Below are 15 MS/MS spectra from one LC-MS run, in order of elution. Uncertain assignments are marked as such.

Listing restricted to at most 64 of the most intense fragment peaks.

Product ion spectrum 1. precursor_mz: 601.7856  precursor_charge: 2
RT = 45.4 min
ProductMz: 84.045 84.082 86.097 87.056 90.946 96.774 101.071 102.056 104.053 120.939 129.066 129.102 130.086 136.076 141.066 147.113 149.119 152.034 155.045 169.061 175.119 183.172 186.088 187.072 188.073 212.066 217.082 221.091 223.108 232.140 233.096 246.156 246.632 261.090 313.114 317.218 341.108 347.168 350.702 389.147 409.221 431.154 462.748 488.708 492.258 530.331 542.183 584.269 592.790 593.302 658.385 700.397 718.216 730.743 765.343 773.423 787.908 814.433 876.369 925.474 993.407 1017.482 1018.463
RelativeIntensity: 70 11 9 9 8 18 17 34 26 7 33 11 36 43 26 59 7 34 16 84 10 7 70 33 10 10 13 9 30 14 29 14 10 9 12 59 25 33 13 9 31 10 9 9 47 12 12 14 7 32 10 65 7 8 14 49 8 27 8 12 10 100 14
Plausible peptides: unknown

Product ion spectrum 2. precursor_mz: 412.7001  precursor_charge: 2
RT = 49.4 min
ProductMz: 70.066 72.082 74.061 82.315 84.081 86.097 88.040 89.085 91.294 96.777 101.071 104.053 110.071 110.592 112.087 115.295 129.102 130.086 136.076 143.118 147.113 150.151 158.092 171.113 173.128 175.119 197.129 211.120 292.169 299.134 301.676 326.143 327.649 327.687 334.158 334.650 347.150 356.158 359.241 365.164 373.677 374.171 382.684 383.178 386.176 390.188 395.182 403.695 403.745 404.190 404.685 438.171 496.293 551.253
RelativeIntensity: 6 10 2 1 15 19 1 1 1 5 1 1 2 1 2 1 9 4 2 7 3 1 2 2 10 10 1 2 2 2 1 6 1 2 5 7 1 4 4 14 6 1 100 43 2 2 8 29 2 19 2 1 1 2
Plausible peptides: unassigned

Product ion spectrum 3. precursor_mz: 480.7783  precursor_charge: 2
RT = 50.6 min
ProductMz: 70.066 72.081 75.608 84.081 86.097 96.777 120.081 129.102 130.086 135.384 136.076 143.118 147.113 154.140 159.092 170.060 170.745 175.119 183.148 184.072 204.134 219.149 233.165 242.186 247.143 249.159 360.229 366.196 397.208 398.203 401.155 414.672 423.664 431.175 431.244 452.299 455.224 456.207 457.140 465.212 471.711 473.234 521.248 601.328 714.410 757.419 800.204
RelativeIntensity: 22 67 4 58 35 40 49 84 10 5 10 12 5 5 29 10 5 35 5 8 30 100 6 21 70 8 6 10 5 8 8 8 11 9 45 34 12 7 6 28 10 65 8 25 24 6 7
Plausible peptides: no reliable match

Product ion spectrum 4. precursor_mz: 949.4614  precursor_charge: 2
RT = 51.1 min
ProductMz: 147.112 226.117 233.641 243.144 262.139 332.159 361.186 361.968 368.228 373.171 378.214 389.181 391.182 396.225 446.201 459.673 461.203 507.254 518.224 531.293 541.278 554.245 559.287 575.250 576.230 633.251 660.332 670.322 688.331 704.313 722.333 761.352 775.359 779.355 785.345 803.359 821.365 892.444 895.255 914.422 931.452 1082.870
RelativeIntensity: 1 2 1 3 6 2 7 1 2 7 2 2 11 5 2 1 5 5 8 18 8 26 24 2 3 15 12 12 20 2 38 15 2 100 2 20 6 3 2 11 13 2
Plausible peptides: not identified

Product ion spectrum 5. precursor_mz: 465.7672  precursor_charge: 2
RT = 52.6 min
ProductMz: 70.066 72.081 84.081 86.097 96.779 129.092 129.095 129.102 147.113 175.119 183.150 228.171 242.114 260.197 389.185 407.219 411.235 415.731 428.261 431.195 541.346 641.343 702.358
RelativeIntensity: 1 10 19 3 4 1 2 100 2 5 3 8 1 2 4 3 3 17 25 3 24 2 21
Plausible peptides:
- KELDNAIK, 60%
Interpreted peaks:
y(1): 147.113
y(2): 260.197
y(1)-H2O: 129.102
immonium K-NH3: 84.081
immonium L/I: 86.097

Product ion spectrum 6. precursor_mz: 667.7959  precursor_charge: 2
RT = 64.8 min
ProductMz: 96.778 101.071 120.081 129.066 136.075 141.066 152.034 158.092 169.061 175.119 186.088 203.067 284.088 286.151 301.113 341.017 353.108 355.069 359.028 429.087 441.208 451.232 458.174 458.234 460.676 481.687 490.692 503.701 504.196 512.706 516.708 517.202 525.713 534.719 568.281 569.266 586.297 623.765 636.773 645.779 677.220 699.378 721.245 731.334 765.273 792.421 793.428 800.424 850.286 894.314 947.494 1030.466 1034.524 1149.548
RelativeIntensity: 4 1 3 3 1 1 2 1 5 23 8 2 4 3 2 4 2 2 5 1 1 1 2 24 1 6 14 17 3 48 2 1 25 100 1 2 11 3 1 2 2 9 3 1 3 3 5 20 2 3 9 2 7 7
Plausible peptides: no confident match
Several fragments fit a peptide of similar m/z: GQDSFTIQPGER, charge 2, m/z 667.82; its peaks: y(1) 175.119, b(2) 186.088, b(3) 301.113, y(4) 458.234, y(5) 586.297, y(6) 699.378, y(7) 800.424, y(8) 947.494, y(9) 1034.524, y(10) 1149.548

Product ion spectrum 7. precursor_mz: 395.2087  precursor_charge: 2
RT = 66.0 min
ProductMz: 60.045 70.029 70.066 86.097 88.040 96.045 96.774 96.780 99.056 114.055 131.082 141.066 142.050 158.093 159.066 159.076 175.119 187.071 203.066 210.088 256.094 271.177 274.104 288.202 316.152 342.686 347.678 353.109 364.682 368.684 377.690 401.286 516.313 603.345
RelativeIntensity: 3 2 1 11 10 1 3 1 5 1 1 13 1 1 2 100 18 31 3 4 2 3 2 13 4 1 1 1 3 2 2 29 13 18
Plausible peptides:
- DASDLLR, 75%
Interpreted peaks:
y(1): 175.119
y(2): 288.202
y(3): 401.286
y(4): 516.313
y(5): 603.345
b(2): 187.071
b(3): 274.104
y(1)-NH3: 158.093
y(2)-NH3: 271.177
b(3)-H2O: 256.094
a(1): 88.040
a(2): 159.076
SD internal: 203.066
SDL internal: 316.152
immonium S: 60.045
immonium L/I: 86.097

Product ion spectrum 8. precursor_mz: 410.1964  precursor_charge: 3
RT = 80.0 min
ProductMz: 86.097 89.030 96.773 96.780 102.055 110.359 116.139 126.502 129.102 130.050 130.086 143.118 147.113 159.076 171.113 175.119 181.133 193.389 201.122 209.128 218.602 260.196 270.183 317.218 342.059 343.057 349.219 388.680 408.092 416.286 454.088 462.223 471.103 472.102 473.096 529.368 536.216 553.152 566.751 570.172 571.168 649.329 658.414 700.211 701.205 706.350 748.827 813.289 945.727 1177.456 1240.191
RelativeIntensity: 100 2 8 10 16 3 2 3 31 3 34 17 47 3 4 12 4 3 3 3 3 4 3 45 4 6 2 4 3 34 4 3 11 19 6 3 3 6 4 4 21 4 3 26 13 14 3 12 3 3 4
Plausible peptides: unassigned

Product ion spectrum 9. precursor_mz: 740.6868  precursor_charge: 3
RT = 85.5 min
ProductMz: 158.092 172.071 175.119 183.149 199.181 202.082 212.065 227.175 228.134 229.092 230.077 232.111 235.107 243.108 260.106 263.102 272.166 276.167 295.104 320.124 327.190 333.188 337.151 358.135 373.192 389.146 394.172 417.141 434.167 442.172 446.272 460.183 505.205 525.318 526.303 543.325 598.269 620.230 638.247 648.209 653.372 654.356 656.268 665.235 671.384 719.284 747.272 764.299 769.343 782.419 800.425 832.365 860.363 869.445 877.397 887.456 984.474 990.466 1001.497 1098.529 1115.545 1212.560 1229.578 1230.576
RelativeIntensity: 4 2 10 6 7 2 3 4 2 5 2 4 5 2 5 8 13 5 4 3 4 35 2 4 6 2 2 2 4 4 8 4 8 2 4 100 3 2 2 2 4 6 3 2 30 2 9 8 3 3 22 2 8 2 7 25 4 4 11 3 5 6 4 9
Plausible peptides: not identified

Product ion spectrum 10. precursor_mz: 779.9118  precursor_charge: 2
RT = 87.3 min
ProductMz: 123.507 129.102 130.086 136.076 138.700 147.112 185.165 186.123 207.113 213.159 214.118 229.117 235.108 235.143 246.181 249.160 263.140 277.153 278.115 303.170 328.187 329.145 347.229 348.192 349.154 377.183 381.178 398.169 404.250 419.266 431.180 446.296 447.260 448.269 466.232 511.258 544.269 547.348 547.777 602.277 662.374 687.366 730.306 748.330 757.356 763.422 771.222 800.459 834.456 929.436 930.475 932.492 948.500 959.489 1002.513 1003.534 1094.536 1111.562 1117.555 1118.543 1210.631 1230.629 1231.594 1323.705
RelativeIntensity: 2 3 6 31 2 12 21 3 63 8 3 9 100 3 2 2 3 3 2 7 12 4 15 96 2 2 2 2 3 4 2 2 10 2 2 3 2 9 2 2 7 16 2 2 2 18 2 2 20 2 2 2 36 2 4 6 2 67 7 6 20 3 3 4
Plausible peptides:
- AYLVYNATDTVTVK isolated at M+1, 90%
Bond coverage: 12 of 13
Interpreted peaks:
y(1): 147.112
y(2): 246.181
y(3): 347.229
y(4): 446.296
y(5): 547.348
y(6): 662.374
y(7): 763.422
y(8): 834.456
y(9): 948.500
y(10): 1111.562
y(11): 1210.631
y(12): 1323.705
b(2): 235.108
b(3): 348.192
b(4): 447.260
y(1)-H2O: 129.102
y(1)-NH3: 130.086
y(10)-NH3++: 547.777
a(2): 207.113
a(4): 419.266
LV-CO internal: 185.165
LV internal: 213.159
VY-CO internal: 235.143
YL-CO internal: 249.160
VY internal: 263.140
YL internal: 277.153
YN internal: 278.115
VYN internal: 377.183
immonium Y: 136.076
Likely also present: IDVLDSDIPADTGVK, charge 2, m/z 779.41; its peaks: b(2) 229.117, b(3) 328.187, y(4) 404.250, y(7) 687.366, y(10) 1002.513, y(12) 1230.629

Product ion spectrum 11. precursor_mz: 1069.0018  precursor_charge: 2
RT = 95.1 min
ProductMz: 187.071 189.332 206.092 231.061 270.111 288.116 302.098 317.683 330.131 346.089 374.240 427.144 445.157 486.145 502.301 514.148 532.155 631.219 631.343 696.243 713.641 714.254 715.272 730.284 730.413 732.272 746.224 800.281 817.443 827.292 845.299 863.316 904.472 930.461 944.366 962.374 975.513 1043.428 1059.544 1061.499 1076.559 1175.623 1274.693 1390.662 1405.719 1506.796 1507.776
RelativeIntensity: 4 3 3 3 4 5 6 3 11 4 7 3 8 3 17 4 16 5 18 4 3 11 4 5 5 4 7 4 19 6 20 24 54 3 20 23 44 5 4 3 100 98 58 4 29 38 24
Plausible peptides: no peptide assigned

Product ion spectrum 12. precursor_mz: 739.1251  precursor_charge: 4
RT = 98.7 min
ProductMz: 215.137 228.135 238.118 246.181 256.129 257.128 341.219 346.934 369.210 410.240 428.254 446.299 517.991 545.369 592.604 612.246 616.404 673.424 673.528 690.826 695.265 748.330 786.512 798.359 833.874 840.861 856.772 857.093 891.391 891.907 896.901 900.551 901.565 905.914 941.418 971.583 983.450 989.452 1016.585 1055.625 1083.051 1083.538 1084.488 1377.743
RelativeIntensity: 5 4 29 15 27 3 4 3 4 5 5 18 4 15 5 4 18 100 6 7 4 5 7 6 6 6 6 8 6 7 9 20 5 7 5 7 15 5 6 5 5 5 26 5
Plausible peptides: not identified

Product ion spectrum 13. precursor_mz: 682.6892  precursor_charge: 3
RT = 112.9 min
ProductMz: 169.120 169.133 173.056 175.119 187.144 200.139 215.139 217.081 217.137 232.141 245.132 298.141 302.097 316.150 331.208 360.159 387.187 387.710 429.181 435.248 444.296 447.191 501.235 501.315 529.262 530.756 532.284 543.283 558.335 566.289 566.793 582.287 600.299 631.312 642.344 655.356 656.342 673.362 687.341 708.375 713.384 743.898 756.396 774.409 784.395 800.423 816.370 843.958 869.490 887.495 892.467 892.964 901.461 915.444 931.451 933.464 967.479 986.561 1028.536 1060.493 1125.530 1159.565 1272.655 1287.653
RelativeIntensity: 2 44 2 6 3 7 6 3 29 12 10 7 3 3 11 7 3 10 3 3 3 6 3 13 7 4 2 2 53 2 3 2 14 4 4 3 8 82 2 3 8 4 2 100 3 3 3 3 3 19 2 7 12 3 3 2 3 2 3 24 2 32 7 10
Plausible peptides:
- LMDSIAKGDEVLTNGGLVGR isolated at M+1, 90%
Bond coverage: 14 of 19
Interpreted peaks:
y(1): 175.119
y(2): 232.141
y(3): 331.208
y(4): 444.296
y(5): 501.315
y(6): 558.335
b(2): 245.132
b(3): 360.159
b(4): 447.191
b(6): 631.312
b(9): 931.451
b(10): 1060.493
b(10)++: 530.756
b(11): 1159.565
b(12): 1272.655
y(7)-NH3: 655.356
y(8)-NH3: 756.396
y(9)-NH3: 869.490
y(9)-NH3++: 435.248
y(18)-NH3++: 892.467
b(4)-H2O: 429.181
a(2): 217.137
DSI-H2O internal: 298.141
GDE internal: 302.097
DSI internal: 316.150
DSIA internal: 387.187
y(18)-NH3++ isotope: 892.964

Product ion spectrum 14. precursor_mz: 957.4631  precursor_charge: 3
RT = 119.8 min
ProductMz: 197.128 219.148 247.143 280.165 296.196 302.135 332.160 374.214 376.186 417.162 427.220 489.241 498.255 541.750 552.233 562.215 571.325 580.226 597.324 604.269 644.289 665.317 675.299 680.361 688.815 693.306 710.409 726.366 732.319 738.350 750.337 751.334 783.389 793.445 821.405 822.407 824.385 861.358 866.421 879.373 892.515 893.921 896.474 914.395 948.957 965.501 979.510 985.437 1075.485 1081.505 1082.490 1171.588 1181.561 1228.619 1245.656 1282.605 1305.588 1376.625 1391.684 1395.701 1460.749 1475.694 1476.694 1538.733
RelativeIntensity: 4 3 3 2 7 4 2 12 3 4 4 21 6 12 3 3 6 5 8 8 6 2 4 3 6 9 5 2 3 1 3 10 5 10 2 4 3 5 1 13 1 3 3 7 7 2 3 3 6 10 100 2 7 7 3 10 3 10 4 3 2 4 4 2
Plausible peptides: no reliable match
Several fragments fit a peptide of similar m/z: TAEDYLGEPVTEAVITVPAYFNDAQR, charge 3, m/z 957.13; its peaks: b(3) 302.135, y(3) 374.214, b(4) 417.162, y(4) 489.241, b(5) 580.226, b(6) 693.306, b(8) 879.373, y(9) 1081.505, b(12) 1305.588, b(13) 1376.625, b(14) 1475.694

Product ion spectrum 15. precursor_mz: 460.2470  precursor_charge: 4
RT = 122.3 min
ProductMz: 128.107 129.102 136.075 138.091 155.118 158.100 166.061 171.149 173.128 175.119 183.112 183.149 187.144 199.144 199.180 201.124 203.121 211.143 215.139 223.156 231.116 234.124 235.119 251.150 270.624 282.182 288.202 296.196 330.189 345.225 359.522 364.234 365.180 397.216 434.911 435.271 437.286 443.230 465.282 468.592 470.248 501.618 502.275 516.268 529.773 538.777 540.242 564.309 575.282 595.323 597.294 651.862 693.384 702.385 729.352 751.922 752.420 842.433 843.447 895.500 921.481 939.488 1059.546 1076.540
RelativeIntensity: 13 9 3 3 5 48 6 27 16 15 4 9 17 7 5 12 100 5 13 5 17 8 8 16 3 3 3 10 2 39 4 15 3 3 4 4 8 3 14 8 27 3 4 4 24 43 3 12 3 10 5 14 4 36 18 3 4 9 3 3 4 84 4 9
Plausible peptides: unidentified

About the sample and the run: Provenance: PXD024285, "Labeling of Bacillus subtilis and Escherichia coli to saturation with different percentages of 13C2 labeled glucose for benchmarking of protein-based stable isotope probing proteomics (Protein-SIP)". The study covers Escherichia coli and Bacillus subtilis subsp. subtilis 6051-HGW. Recorded for this sample: strain: K12; material: cells; medium: M9 minimal medium with glucose; treatment: glucose-2-13C labeling; dose: 0% 13C2 glucose (natural abundance). The proteins were cleaved with trypsin. Instrument: Q Exactive Plus; fragmentation: HCD.